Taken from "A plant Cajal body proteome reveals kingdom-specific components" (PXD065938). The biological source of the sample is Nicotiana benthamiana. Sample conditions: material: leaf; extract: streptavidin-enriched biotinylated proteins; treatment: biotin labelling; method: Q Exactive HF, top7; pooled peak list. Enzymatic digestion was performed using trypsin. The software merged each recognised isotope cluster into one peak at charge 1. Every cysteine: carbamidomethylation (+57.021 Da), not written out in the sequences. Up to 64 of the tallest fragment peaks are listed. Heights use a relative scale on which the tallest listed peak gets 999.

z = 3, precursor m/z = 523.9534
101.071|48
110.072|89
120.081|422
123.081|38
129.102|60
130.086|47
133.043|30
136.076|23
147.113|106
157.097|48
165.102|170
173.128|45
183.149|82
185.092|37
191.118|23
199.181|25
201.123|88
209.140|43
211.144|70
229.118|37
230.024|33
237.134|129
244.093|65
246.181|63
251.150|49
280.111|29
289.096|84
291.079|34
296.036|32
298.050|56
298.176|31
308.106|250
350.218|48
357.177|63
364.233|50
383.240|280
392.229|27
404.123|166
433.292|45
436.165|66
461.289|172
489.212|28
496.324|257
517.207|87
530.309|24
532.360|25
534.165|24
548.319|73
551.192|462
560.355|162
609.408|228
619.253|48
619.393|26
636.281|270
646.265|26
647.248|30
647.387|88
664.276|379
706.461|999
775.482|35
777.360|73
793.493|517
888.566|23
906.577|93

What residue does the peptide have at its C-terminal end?
Lysine, K.

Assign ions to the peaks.
147.113 y1 +K, 246.181 y2 +V, 383.240 y3 +H, 496.324 y4 +I, 609.408 y5 +L, 706.461 y6 +P, 793.493 y7 +S, 906.577 y8 +L, 308.106 b2 +FC, 436.165 b3 +Q, 551.192 b4 +D, 664.276 b5 +I, 777.360 b6 +L, 129.102 y1-18, 130.086 y1-17, 775.482 y7-18, 888.566 y8-18, 534.165 b4-17, 646.265 b5-18, 647.248 b5-17, 280.111 a2, 636.281 a5, 157.097 int(SP-28), 173.128 int(LS-28), 183.149 int(PL-28), 185.092 int(SP), 201.123 int(LS), 209.140 int(HV-28), 211.144 int(PL), 229.118 int(DI), 237.134 int(HV), 244.093 int(QD), 251.150 int(IH), 289.096 int(CQ), 298.176 int(LSP), 350.218 int(IHV), 357.177 int(QDI), 364.233 int(LIH), 404.123 int(CQD), 461.289 int(PLIH), 517.207 int(CQDI), 560.355 int(PLIHV), 101.071 Imm-Q, 110.072 Imm-H, 120.081 Imm-F, 133.043 Imm-C(cam)

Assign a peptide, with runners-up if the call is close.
{"FCQDILSPLIHVK": "confident"}

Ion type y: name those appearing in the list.
y1, y2, y3, y4, y5, y6, y7 and y8.

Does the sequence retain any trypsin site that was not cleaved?
No site was missed.

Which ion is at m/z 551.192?
The signal at m/z 551.192 corresponds to b4, namely the first 4 residues (FCQD), charge 1+.

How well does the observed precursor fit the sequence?
Since the calculated m/z is 523.9534, the error works out to -0.1 ppm.